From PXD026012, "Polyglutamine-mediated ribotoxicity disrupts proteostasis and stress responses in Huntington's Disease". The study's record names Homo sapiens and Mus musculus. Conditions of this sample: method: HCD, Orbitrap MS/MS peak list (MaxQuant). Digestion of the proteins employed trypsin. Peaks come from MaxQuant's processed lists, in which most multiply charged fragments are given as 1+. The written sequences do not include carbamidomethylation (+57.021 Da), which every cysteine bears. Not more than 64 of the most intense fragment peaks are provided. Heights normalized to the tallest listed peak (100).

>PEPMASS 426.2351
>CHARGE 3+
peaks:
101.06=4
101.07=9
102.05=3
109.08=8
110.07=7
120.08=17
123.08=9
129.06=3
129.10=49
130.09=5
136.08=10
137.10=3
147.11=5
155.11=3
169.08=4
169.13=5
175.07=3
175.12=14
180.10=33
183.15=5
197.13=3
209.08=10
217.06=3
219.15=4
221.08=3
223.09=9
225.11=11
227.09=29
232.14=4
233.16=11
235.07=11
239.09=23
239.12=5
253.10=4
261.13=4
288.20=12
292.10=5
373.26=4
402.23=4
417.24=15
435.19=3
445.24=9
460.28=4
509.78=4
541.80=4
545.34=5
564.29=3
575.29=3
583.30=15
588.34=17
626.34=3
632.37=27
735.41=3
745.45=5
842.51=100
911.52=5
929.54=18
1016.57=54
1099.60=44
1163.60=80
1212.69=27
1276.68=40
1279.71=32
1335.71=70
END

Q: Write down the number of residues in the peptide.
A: It has 11 residues.

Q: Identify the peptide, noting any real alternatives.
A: IM(+15.99)SSPLSKELR
ID confidence: 0.99

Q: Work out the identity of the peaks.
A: 102.05 -> imm. E, 175.12 -> y(1), 197.13 -> b(2)-CH4SO, 261.13 -> b(2), 288.20 -> y(2), 417.24 -> y(3), 435.19 -> b(4), 545.34 -> y(4), 632.37 -> y(5), 745.45 -> y(6), 842.51 -> y(7), 911.52 -> y(8)-H2O, 929.54 -> y(8), 1016.57 -> y(9), 1099.60 -> y(10)-CH4SO, 1163.60 -> y(10), 1276.68 -> parent

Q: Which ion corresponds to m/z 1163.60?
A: That's y(10) at m/z 1163.60, in other words the last 10 residues (MSSPLSKELR), charge 1+.